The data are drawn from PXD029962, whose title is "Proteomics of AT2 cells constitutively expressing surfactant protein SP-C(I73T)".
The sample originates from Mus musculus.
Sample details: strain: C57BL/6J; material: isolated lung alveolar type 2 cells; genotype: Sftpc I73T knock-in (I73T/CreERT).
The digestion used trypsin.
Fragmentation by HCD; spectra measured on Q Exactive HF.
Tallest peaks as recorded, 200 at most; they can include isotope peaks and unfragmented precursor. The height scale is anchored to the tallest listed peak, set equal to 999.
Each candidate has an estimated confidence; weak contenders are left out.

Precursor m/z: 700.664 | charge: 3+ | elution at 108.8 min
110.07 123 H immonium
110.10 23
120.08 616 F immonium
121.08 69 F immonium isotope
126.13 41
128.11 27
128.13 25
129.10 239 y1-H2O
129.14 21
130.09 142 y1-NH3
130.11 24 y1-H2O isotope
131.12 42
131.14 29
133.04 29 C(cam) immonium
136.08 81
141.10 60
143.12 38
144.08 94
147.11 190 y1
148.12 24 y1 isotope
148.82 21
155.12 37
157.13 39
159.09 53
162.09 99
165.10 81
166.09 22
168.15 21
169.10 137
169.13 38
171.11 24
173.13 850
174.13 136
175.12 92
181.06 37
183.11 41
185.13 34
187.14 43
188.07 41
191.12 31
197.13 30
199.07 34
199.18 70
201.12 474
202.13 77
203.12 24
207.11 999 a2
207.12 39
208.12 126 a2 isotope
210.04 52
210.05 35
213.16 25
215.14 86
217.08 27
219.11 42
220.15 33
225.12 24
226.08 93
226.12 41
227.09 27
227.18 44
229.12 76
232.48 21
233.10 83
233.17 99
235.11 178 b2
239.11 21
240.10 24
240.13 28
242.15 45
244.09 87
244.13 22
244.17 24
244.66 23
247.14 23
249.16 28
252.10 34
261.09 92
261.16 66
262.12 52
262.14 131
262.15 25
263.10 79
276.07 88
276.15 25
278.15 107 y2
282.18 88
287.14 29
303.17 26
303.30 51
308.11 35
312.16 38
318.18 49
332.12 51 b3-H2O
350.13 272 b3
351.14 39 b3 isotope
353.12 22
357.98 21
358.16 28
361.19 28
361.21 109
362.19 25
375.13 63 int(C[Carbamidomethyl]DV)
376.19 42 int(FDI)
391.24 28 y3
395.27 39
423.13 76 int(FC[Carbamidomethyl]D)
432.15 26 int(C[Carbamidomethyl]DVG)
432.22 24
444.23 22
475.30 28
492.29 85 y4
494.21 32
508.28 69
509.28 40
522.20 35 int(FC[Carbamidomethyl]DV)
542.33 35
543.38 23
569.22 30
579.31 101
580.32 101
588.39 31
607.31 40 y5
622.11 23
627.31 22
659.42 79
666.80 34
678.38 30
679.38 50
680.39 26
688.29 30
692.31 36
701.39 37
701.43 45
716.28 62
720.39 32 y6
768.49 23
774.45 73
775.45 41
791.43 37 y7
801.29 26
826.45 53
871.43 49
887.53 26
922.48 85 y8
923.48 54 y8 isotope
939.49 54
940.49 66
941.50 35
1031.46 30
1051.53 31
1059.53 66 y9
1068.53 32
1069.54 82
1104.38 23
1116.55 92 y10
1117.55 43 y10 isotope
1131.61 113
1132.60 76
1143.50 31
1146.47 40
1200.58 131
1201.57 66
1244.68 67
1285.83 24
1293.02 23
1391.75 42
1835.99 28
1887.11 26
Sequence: SFDIFC[Carbamidomethyl]DVGHMALDTLMK
Confidence: 0.99
Modifications: carbamidomethylation on C6
Chemical formula: C92H142N22O28S3
Share of listed intensity explained: 34%
Bonds covered: 12 of 17
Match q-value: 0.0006
Protein: Cytochrome P450 4B1 (Cyp4b1, Q64462)
Position in protein: 177-194
Stretches of unproven order: S1-F2, I4-V8
Likely co-fragmented peptide: TVMENFVAFVDK (2+), giving b2 201.12, y2 262.14, y3 361.21, y4 508.28, y5 579.31, y6 678.38, y8 939.49, y9 1068.53